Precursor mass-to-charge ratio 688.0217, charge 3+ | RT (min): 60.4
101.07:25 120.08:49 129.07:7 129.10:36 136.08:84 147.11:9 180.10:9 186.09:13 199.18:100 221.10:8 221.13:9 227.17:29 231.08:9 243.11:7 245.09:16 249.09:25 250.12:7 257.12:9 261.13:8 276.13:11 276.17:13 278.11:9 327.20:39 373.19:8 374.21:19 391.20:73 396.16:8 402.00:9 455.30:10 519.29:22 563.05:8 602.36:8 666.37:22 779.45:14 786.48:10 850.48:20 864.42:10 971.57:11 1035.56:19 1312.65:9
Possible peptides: {"LIM[Oxidation]TFQNYGQALFKPM[Oxidation]K": "high"}
Matched intensity: 94%; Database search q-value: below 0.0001; Species: Homo sapiens; Neutral mass: 2061.043 Da; Residues the ladder does not order: T4-N7, G9-Q10, P15-M16
Marked peaks:
ion	m/z
immonium Q	101.07
immonium F	120.08
y1-H2O	129.10
immonium Y	136.08
y1	147.11
int GQ	186.09
a2	199.18
int M[Oxidation]T-CO	221.10
b2	227.17
int M[Oxidation]T-H2O	231.08
int QN	243.11
int PM[Oxidation]	245.09
int M[Oxidation]T	249.09
int NY-CO	250.12
int GQA	257.12
int IM[Oxidation]	261.13
y2-H2O	276.13
int FK	276.17
int NY	278.11
y3-CH4SO	327.20
y3-H2O	373.19
b3	374.21
y3	391.20
int M[Oxidation]TF	396.16
y4-CH4SO	455.30
y4	519.29
y5-CH4SO	602.36
y5	666.37
y6	779.45
y7-CH4SO	786.48
y7	850.48
b7	864.42
y9-CH4SO	971.57
y9	1035.56

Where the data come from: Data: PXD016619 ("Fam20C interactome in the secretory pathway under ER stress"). The origin of the sample is Homo sapiens. Experimental condition: strain: HepG2; material: cells; genotype: FLAG-tagged Fam20C overexpression; extract: anti-FLAG immunoprecipitation, in-gel digest. Digestion was done with trypsin. Note that the data were acquired on Q Exactive with HCD fragmentation.